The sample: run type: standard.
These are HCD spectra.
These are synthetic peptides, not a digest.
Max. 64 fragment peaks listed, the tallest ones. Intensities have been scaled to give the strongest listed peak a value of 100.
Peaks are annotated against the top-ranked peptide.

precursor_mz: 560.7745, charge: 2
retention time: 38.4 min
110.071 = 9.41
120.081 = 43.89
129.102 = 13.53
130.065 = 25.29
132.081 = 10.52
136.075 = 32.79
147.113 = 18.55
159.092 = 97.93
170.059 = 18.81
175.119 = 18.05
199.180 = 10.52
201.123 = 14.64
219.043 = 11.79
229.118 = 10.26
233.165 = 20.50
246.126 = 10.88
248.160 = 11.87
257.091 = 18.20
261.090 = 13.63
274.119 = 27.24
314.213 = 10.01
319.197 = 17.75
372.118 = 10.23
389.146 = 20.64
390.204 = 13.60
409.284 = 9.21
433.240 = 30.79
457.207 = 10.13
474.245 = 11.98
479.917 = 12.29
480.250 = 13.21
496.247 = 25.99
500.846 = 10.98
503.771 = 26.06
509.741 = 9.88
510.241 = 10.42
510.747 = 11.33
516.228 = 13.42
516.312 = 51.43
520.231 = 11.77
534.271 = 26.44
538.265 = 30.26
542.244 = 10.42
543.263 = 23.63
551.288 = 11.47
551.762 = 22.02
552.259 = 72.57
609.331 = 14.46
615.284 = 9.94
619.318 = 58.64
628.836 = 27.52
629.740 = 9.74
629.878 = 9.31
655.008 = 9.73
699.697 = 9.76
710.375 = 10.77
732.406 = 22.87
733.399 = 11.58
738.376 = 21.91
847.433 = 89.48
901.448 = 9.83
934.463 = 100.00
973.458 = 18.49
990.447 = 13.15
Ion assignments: 147.113 y1 +K | 248.160 y2 +T | 319.197 y3 +A | 433.240 y4 +N | 619.318 y5 +W | 732.406 y6 +I | 847.433 y7 +D | 934.463 y8 +S | 274.119 b2 +WS | 389.146 b3 +D | 129.102 y1-H2O | 246.126 a2 | 552.259 precursor-NH3^2 | 201.123 int(DI-CO) | 229.118 int(DI) | 159.092 immonium W
First choice: WSDIWNATK
Confidence: 0.99
Formula: C52H73N13O15
Monoisotopic mass: 1119.5349 Da
Precursor error: -0.4 ppm
Neutral mass: 1119.534 Da